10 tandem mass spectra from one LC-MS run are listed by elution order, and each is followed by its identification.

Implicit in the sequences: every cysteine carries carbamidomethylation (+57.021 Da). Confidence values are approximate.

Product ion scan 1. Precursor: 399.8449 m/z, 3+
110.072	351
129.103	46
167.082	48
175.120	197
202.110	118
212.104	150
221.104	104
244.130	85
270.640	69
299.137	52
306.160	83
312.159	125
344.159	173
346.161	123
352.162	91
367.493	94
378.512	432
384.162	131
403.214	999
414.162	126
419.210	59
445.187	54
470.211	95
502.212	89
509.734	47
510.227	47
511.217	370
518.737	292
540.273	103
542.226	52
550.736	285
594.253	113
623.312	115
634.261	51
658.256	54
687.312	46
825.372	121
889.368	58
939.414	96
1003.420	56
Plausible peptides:
#1 PPNSDM(ox)HPMR	secure, 99%
Bond coverage: 8 of 9
Marked peaks: immonium H 110.07, y1 175.12, y3++ 202.11, PN internal 212.10, y4++ 270.64, PNS internal 299.14, y2 306.16, y5-CH4SO++ 312.16, y5++ 344.16, y9+++ 367.49, precursor-CH4SO+++ 378.51, y3 403.21, PNSD internal 414.16, y7++ 445.19, y8-CH4SO++ 470.21, y8++ 502.21, b5 511.22, y9-CH4SO++ 518.74, y4 540.27, y9-NH3++ 542.23, y9++ 550.74, b6-CH4SO 594.25, y5-CH4SO 623.31, b6 658.26, y5 687.31, y7-CH4SO 825.37, y7 889.37, y8-CH4SO 939.41, y8 1003.42

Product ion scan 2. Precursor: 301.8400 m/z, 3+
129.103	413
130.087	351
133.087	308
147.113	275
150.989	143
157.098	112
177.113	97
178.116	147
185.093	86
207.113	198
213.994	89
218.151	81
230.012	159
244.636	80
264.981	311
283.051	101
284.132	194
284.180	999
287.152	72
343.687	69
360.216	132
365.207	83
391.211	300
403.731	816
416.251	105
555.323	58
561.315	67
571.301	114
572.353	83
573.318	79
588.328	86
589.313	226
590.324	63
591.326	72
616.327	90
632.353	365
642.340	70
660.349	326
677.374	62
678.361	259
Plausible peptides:
#1 PSFRPTAK	secure, 98%
Bond coverage: 6 of 7
Marked peaks: y1-H2O 129.10, y1-NH3 130.09, y1 147.11, a2 157.10, b2 185.09, y2 218.15, b4++ 244.64, b6++ 343.69, y6++ 360.22, SFR internal 391.21, y7++ 403.73, y4 416.25, y5-NH3 555.32, y5 572.35

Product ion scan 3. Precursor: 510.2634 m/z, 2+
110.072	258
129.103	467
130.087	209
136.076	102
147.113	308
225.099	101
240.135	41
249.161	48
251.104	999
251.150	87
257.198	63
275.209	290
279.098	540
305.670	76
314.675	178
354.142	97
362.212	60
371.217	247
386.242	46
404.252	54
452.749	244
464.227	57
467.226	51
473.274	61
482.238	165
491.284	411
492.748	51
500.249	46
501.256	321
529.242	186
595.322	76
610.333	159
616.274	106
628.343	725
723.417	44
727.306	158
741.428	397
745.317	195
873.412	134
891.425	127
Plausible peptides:
#1 DYLHSEKK	secure, 99%
Bond coverage: 7 of 7
Marked peaks: immonium H 110.07, y1-H2O 129.10, y1-NH3 130.09, immonium Y 136.08, y1 147.11, HS internal 225.10, a2 251.10, LH internal 251.15, y2-H2O 257.20, y2 275.21, b2 279.10, y5-H2O++ 305.67, y5++ 314.68, HSE internal 354.14, y6-H2O++ 362.21, y6++ 371.22, y3-H2O 386.24, y3 404.25, y7++ 452.75, LHSE internal 467.23, y4-H2O 473.27, HSEK internal 482.24, y4 491.28, precursor-H2O++ 501.26, b4 529.24, y5-H2O 610.33, b5 616.27, y5 628.34, y6-H2O 723.42, b6-H2O 727.31, y6 741.43, b6 745.32, b7 873.41

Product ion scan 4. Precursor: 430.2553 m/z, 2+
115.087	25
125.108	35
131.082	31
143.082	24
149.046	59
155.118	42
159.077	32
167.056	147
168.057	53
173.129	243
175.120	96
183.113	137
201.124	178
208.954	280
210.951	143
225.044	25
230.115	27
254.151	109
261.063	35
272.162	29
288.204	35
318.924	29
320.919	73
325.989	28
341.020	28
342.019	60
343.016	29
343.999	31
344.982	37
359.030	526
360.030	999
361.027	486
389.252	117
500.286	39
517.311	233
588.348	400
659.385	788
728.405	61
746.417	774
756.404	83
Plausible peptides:
#1 LSAAQTLR	secure, 99%
Bond coverage: 7 of 7
Marked peaks: AA-CO internal 115.09, SA-CO internal 131.08, AA internal 143.08, SA internal 159.08, a2 173.13, y1 175.12, b2-H2O 183.11, b2 201.12, QT internal 230.12, b3-H2O 254.15, b3 272.16, y2 288.20, y3 389.25, y4-NH3 500.29, y4 517.31, y5 588.35, y6 659.39, y7-H2O 728.41, y7 746.42

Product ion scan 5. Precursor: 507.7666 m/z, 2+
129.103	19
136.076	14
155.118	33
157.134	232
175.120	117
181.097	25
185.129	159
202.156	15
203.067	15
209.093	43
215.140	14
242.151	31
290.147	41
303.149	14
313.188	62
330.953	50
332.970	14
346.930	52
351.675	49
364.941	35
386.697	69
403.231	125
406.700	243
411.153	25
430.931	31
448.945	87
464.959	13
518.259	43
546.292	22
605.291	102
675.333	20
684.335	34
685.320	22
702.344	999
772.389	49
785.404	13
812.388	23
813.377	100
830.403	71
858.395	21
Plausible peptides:
#1 ALQPSDLDR	secure, 99%
Bond coverage: 7 of 8
Marked peaks: a2 157.13, y1 175.12, b2 185.13, SD internal 203.07, LQ internal 242.15, y2 290.15, y5++ 303.15, b3 313.19, y6++ 351.68, y3 403.23, y7-H2O++ 406.70, y4 518.26, y5 605.29, y6-H2O 684.34, y6-NH3 685.32, y6 702.34, y7-H2O 812.39, y7-NH3 813.38, y7 830.40

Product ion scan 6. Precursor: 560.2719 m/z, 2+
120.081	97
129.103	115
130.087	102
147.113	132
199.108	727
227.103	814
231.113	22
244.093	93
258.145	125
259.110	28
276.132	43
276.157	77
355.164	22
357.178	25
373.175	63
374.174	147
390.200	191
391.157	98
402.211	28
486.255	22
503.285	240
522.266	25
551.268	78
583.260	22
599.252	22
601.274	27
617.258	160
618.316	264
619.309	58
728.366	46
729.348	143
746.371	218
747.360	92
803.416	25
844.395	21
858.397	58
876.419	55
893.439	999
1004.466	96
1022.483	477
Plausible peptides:
#1 PEFQDLNEK	secure, 99%
Bond coverage: 8 of 8
Marked peaks: immonium F 120.08, y1-H2O 129.10, y1-NH3 130.09, y1 147.11, a2 199.11, b2 227.10, QD internal 244.09, y2-H2O 258.15, y2 276.16, QDL internal 357.18, y3-NH3 373.18, b3 374.17, y3 390.20, y4-NH3 486.26, y4 503.29, precursor-H2O++ 551.27, b5-H2O 599.25, b5 617.26, y5 618.32, y6-H2O 728.37, y6-NH3 729.35, y6 746.37, b7 844.40, y7-NH3 876.42, y7 893.44, y8-H2O 1004.47, y8 1022.48

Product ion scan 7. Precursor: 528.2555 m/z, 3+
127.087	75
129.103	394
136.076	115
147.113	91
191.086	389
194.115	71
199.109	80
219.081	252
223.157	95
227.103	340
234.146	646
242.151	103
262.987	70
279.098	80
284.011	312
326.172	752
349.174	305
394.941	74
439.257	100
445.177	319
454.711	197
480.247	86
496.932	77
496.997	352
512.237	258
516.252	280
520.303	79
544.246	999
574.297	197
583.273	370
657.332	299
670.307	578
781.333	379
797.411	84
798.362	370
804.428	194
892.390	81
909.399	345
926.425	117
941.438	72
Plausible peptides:
#1 M(ox)APEVIQQSAYDSK	secure, 99%
Bond coverage: 11 of 13
Marked peaks: y1-H2O 129.10, immonium Y 136.08, y1 147.11, a2 191.09, PE-CO internal 199.11, b2 219.08, PE internal 227.10, y2 234.15, IQ internal 242.15, YD internal 279.10, PEV internal 326.17, y3 349.17, PEVI internal 439.26, b4 445.18, y8-H2O++ 454.71, b5-CH4SO 480.25, y4 512.24, a5 516.25, b5 544.25, y5 583.27, b6 657.33, y6 670.31, y7-NH3 781.33, y7 798.36, y8-NH3 909.40, y8 926.43

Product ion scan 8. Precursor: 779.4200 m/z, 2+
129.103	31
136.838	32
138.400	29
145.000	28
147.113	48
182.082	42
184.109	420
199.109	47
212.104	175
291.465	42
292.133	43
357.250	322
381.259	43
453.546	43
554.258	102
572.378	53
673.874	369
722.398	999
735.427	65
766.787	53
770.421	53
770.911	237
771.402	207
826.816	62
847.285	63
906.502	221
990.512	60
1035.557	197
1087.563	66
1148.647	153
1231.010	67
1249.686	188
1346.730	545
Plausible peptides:
#1 NPPTLEGNYSKPLK	secure, 99%
Bond coverage: 9 of 13
Marked peaks: y1-H2O 129.10, y1 147.11, a2 184.11, PT internal 199.11, b2 212.10, b3-NH3 292.13, y3 357.25, y5 572.38, y12++ 673.87, y13++ 722.40, precursor-H2O++ 770.42, precursor-NH3++ 770.91, y8 906.50, y9 1035.56, y10 1148.65, y11 1249.69, y12 1346.73

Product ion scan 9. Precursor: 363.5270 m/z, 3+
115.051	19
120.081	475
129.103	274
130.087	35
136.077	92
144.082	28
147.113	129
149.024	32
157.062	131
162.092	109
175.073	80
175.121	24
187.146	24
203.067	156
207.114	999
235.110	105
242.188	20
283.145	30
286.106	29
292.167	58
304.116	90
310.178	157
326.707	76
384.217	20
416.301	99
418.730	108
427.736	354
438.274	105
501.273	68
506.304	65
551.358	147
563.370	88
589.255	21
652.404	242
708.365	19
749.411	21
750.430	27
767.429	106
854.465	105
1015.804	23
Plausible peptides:
#1 FSSN(deam)TIKYK	secure, 99%
Bond coverage: 7 of 8
Marked peaks: immonium F 120.08, y1-H2O 129.10, y1-NH3 130.09, immonium Y 136.08, y1 147.11, SS-H2O internal 157.06, SS internal 175.07, SN(deam) internal 203.07, a2 207.11, b2 235.11, IK internal 242.19, SN(deam)T-H2O internal 286.11, y2-H2O 292.17, SN(deam)T internal 304.12, y2 310.18, y5++ 326.71, y6++ 384.22, y7-H2O++ 418.73, y7++ 427.74, y3 438.27, y4 551.36, y5 652.40, y6-H2O 749.41, y6 767.43, y7 854.47

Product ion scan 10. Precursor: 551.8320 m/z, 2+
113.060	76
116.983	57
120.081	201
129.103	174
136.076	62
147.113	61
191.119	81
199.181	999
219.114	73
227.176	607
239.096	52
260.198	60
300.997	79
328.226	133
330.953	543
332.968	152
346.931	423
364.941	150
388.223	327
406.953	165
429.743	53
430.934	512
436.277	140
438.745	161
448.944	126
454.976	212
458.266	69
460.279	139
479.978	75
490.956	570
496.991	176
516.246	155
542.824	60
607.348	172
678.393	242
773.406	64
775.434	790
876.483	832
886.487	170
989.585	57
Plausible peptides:
#1 IITPAFAELK	secure, 99%
Bond coverage: 8 of 9
Marked peaks: immonium F 120.08, y1-H2O 129.10, y1 147.11, AF-CO internal 191.12, a2 199.18, AF internal 219.11, b2 227.18, y2 260.20, b3 328.23, y7++ 388.22, y8-H2O++ 429.74, y8++ 438.75, y4 460.28, PAFAE internal 516.25, precursor-H2O++ 542.82, y5 607.35, y6 678.39, y7 775.43, y8 876.48, y9 989.59

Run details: Sample species: Homo sapiens. The peptide ions were fragmented by HCD.